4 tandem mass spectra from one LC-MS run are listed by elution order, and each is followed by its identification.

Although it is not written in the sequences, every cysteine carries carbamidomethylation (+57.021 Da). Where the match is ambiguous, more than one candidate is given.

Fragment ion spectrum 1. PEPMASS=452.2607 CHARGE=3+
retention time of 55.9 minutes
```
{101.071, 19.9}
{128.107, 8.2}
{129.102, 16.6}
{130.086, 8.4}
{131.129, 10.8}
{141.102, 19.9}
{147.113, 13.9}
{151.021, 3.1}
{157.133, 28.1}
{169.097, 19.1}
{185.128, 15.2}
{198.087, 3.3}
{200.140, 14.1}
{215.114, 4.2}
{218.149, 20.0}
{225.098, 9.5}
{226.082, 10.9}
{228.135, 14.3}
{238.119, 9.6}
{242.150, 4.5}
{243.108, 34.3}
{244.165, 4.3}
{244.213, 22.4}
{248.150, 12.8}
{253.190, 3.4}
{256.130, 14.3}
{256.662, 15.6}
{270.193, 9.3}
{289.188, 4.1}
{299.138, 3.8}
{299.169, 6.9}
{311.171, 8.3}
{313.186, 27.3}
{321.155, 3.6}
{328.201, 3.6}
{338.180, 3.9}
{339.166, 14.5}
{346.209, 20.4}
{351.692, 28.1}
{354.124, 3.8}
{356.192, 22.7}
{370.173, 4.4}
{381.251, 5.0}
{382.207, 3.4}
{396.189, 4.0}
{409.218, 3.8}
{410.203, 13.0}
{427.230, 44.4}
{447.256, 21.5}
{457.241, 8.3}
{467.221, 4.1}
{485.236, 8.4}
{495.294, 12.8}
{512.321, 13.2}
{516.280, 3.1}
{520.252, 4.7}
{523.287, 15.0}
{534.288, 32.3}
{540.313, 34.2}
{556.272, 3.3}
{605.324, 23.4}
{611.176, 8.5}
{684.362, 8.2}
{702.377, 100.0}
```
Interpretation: ALQNIIPASTGAAK
Confidence: 99%
Ions assigned:
101.071	imm. Q
129.102	y(1)-H2O
130.086	y(1)-NH3
141.102	int. PA-CO
147.113	y(1)
157.133	a(2)
169.097	int. PA
185.128	b(2)
200.140	y(2)-H2O
215.114	int. QN-CO
218.149	y(2)
228.135	int. NI
238.119	int. PAS-H2O
242.150	int. LQ
243.108	int. QN
256.130	int. PAS
289.188	y(3)
313.186	b(3)
328.201	y(4)-H2O
346.209	y(4)
351.692	y(8) 2+
356.192	int. LQN
409.218	b(4)-H2O
410.203	b(4)-NH3
427.230	b(4)
447.256	y(5)
485.236	int. PASTGA
512.321	a(5)
516.280	y(6)-H2O
523.287	b(5)-NH3
534.288	y(6)
540.313	b(5)
605.324	y(7)
684.362	y(8)-H2O
702.377	y(8)

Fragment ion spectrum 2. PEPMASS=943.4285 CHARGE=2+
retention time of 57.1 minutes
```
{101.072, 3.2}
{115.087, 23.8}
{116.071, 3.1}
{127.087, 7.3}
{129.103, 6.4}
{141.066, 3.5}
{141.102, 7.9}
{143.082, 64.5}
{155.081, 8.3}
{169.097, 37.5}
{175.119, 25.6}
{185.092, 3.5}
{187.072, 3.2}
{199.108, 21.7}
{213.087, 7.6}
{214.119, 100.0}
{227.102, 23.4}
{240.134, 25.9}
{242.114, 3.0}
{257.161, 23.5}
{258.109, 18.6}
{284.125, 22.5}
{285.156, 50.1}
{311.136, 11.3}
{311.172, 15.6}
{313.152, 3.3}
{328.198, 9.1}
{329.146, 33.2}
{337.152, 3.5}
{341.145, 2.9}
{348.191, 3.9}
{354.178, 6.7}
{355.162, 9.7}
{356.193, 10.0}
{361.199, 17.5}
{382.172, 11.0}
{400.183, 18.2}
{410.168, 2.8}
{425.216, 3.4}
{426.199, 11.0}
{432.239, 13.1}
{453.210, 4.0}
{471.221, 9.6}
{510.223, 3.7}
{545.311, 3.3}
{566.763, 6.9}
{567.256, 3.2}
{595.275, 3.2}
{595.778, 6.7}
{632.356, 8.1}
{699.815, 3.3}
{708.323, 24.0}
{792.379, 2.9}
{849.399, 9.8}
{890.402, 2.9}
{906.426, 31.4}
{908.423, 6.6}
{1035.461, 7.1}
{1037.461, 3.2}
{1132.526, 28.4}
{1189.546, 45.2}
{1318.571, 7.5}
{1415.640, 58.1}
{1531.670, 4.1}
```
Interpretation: AAAAADPEGPEGGCSLAWR
Confidence: 99%
Ions assigned:
115.087	a(2)
127.087	int. GP-CO
143.082	b(2)
155.081	int. GP
175.119	y(1)
185.092	int. DP-CO
187.072	int. AD
199.108	int. PE-CO
213.087	int. DP
214.119	b(3)
227.102	int. PE
257.161	a(4)
258.109	int. AAD
284.125	int. ADP
285.156	b(4)
328.198	a(5)
329.146	int. AAAD
341.145	int. GPEG
355.162	int. AADP
356.193	b(5)
361.199	y(2)
432.239	y(3)
453.210	b(6)-H2O
471.221	b(6)
510.223	int. PEGPE
566.763	y(10) 2+
595.275	y(11) 2+
632.356	y(5)
699.815	y(13)-NH3 2+
708.323	y(13) 2+
792.379	y(6)
849.399	y(7)
906.426	y(8)
1035.461	y(9)
1037.461	b(12)
1132.526	y(10)
1189.546	y(11)
1318.571	y(12)
1415.640	y(13)

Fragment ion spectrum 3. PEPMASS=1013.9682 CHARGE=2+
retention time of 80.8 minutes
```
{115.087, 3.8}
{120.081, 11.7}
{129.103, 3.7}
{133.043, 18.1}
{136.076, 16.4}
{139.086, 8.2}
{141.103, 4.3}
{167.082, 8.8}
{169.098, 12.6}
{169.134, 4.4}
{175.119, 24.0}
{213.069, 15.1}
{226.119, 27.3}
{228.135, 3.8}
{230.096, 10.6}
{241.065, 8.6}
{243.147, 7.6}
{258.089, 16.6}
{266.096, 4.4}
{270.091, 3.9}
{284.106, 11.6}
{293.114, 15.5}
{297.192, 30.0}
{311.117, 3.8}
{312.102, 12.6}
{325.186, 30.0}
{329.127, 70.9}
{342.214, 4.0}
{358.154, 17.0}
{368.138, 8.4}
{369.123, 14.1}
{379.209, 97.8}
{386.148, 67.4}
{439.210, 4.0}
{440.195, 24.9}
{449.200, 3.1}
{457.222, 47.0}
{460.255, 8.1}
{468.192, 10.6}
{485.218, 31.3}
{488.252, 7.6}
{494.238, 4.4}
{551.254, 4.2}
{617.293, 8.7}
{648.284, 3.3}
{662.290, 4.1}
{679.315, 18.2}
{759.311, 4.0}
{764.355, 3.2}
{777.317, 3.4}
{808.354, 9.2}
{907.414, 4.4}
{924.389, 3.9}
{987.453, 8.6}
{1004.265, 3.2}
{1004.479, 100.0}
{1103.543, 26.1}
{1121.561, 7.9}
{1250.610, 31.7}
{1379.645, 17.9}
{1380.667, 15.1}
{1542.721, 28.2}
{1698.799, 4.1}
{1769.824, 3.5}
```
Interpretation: CPAGVYEFVPVEQGDGFR
Confidence: 99%
Ions assigned:
120.081	imm. F
133.043	a(1)
136.076	imm. Y
141.103	int. PA-CO
169.098	int. PA
175.119	y(1)
226.119	int. PAG
228.135	int. AGV
230.096	a(2)
258.089	b(2)
293.114	int. YE
311.117	b(3)-H2O
325.186	int. PAGV
329.127	b(3)
358.154	a(4)
368.138	b(4)-H2O
379.209	y(3)
386.148	b(4)
449.200	int. GVYE
457.222	a(5)
485.218	b(5)
488.252	int. PAGVY
494.238	y(4)
551.254	y(5)
617.293	y(11)-NH3 2+
648.284	b(6)
662.290	y(6)-NH3
679.315	y(6)
759.311	b(7)-H2O
777.317	b(7)
808.354	y(7)
907.414	y(8)
924.389	b(8)
987.453	y(9)-NH3
1004.479	y(9)
1103.543	y(10)
1250.610	y(11)
1379.645	y(12)
1542.721	y(13)
1698.799	y(15)
1769.824	y(16)

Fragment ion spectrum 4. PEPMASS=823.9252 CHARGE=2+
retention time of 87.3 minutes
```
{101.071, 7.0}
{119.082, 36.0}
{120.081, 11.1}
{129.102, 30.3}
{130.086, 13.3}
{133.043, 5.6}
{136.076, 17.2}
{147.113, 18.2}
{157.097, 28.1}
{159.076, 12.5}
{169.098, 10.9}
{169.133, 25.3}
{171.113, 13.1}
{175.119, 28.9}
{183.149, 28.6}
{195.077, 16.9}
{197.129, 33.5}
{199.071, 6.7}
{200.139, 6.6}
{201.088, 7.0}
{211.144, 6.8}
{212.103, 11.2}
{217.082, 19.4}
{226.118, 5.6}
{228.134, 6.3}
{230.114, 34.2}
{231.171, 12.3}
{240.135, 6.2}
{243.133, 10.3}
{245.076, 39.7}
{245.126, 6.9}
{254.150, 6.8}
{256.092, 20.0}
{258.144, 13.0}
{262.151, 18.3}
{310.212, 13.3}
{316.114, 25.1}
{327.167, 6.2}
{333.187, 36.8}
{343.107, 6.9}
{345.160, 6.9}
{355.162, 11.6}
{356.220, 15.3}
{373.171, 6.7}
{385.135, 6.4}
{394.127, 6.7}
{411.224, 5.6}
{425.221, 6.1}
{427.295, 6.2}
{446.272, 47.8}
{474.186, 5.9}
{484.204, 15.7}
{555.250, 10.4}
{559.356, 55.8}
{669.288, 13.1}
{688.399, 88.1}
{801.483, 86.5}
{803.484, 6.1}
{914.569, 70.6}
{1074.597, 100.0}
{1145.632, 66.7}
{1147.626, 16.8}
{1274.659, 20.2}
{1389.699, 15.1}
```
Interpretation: VGTDEACLIEILASR
Confidence: 99%
Ions assigned:
129.102	a(2)
133.043	imm. C(cam)
157.097	b(2)
159.076	int. GT
175.119	y(1)
199.071	int. TD-H2O
201.088	int. EA
217.082	int. TD
240.135	b(3)-H2O
243.133	int. IE
245.076	int. DE
245.126	y(2)-NH3
258.144	b(3)
262.151	y(2)
316.114	int. DEA
333.187	y(3)
345.160	int. ACL
355.162	b(4)-H2O
356.220	int. LIE
373.171	b(4)
446.272	y(4)
484.204	b(5)-H2O
559.356	y(5)
688.399	y(6)
801.483	y(7)
914.569	y(8)
1074.597	y(9)
1145.632	y(10)
1389.699	y(12)

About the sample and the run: The sample was taken from Homo sapiens. The study characterises protein phosphorylation changes in human primary macrophages infected with influenza A virus (H3N2 Udorn) for 6 hours, compared with uninfected cells. Digested lysates were fractionated by strong cation exchange, and the fractions were phosphopeptide-enriched and analysed by LC-MS/MS. Sample details: material: primary macrophages; treatment: influenza A virus infection (H3N2 Udorn); time: 6 h; extract: phosphopeptide enrichment (iron affinity); method: Q Exactive positive DDA top10 HCD, 110 min gradient. Method used for fragmentation: HCD.